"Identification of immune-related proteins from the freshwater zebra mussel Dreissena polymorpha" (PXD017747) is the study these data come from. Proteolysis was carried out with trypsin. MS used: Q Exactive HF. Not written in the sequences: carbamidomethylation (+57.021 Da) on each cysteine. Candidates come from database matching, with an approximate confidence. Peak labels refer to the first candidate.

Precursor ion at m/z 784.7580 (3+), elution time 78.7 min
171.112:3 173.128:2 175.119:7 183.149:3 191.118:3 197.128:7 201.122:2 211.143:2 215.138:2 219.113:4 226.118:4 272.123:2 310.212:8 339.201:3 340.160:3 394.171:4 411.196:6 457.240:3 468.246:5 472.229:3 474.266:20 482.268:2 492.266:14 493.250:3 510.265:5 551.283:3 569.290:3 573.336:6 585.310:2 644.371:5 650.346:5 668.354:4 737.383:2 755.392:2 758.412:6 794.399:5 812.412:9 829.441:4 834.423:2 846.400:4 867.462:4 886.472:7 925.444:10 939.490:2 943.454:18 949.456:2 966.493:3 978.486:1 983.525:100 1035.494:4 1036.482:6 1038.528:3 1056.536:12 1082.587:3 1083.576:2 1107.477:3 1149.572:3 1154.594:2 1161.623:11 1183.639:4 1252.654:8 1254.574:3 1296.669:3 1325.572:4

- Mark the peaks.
  y1 +R = 175.119; y4 +PTT = 474.266; y5 +V = 573.336; y6 +A = 644.371; y7 +N = 758.412; y9 +GA = 886.472; y10 +P = 983.525; y10^2 = 492.266; y11 +V = 1082.587; y12 +T = 1183.639; b2 +PL = 211.143; b4 +GA = 339.201; b5 +E = 468.246; b6 +T = 569.290; b7 +V = 668.354; b8 +S = 755.392; b9 +G = 812.412; b10 +M = 943.454; b11 +I = 1056.536; y4-NH3 = 457.240; y10-NH3 = 966.493; b6-H2O = 551.283; b7-H2O = 650.346; b8-H2O = 737.383; b9-H2O = 794.399; b10-H2O = 925.444; b11-H2O = 1038.528; b13-H2O = 1252.654; a2 = 183.149; internal LG = 171.112; internal TV-CO = 173.128; internal VP = 197.128; internal TV = 201.122; internal LT = 215.138; internal PGA = 226.118; internal PGAN = 340.160; internal PGANA = 411.196; internal PGANAV = 510.265

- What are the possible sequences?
  PLGAETVSGMILTVPGANAVPTTR [high]